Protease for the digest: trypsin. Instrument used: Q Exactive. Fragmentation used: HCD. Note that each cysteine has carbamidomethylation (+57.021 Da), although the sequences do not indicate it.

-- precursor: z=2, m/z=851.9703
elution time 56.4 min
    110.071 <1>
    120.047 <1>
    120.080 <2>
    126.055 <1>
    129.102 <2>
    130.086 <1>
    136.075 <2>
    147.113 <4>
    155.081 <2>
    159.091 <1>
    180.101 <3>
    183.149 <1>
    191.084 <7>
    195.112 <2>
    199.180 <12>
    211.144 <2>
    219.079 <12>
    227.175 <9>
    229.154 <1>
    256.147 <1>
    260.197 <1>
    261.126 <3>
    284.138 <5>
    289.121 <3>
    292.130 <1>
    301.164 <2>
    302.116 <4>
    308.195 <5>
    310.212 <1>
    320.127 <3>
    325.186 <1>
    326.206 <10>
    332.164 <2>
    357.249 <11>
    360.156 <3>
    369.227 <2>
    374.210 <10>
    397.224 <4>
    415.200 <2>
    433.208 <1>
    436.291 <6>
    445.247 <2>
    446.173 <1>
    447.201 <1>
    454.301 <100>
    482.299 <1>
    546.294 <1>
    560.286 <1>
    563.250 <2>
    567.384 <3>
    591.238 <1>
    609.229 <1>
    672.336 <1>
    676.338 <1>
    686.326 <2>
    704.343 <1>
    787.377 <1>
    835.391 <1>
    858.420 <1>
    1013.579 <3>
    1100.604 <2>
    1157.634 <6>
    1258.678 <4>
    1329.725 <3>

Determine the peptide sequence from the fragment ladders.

The 2+ precursor ion, m/z 851.9703, has neutral mass 1701.926 Da.

y ladder as read from the C-terminus, with water plus a proton (19.018) as the base:
y1 147.113: +128.095 = K
y2 260.197: +113.084 = L/I
y3 357.249: +97.052 = P
y4 454.301: +97.052 = P
y5 567.384: +113.083 = L/I
y? 1013.579: +446.195 = an open gap
y? 1100.604: +87.025 = S
y? 1157.634: +57.030 = G
y? 1258.678: +101.044 = T
y? 1329.725: +71.047 = A
Spacing between the final y ion and MH+: 373.21 = an open gap

b series read N-terminus first; origin at a proton (1.007):
b2 227.175: +226.168 = a gap consistent with L/I + L/I
b3 374.210: +147.035 = M(+15.99)
b4 445.247: +71.037 = A
b5 546.294: +101.047 = T

That gives [226.168 Da]M[+15.9949]ATGS[446.195 Da]LPPLK; these steps do not settle the rest. Any L could be I.

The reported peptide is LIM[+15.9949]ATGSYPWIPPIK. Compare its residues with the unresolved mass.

226.168: LI, 226.168 by calculation
446.195: YPW, 446.195 by calculation
Peptide mass: 1701.916 Da (calculated).

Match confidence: very strong
Peak annotations: y1-H2O at 129.102; y1-NH3 at 130.086; immonium Y at 136.075; y1 at 147.113; immonium W at 159.091; int(IP-CO) at 183.149; int(M[+15.9949]A-CO) at 191.084; int(PP) at 195.112; a2 at 199.180; int(IP) at 211.144; int(M[+15.9949]A) at 219.079; b2 at 227.175; y2 at 260.197; int(IM[+15.9949]) at 261.126; int(PW) at 284.138; int(M[+15.9949]AT-H2O) at 302.116; int(IPP) at 308.195; b3-CH4SO at 310.212; int(M[+15.9949]AT) at 320.127; int(IM[+15.9949]A) at 332.164; y3 at 357.249; b3 at 374.210; int(PWI) at 397.224; int(IM[+15.9949]AT) at 433.208; y4-H2O at 436.291; b4 at 445.247; int(YPW) at 447.201; y4 at 454.301; b5-CH4SO at 482.299; b5 at 546.294; int(YPWI) at 560.286; y5 at 567.384; b7-H2O at 672.336; y8 at 1013.579; y9 at 1100.604; y10 at 1157.634; y11 at 1258.678; y12 at 1329.725